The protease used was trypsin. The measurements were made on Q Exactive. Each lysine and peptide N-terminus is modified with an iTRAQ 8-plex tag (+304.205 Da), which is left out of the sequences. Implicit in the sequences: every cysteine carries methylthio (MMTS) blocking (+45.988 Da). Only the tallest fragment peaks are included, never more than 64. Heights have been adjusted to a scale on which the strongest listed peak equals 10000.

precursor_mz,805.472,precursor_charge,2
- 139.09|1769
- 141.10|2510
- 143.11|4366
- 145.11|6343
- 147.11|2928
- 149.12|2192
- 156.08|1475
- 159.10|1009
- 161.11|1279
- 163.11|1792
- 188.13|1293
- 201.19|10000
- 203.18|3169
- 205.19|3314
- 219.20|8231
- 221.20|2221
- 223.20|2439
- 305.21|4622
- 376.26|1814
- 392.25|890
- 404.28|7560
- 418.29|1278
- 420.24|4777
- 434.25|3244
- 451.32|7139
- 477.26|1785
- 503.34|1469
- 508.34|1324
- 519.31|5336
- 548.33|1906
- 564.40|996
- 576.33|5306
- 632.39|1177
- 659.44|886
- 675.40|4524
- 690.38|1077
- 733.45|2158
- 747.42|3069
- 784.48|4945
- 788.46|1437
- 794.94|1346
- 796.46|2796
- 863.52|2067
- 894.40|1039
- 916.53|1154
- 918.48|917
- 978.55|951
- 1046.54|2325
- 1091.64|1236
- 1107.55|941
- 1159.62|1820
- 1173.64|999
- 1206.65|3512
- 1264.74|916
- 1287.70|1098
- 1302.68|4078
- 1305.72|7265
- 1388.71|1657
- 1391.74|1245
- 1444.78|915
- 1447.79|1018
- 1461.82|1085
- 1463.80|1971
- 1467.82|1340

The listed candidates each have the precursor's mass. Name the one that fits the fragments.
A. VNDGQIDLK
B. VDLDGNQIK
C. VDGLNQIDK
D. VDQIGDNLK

VDLDGNQIK, listed as B.

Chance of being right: 99%
Explained peaks: 451.32 is y1 | 564.40 is y2 | 863.52 is y5 | 978.55 is y6 | 1091.64 is y7 | 1206.65 is y8 | 404.28 is b1 | 519.31 is b2 | 632.39 is b3 | 747.42 is b4 | 918.48 is b6 | 1046.54 is b7 | 1159.62 is b8 | 796.46 is prec-H2O²⁺ | 305.21 is whole tag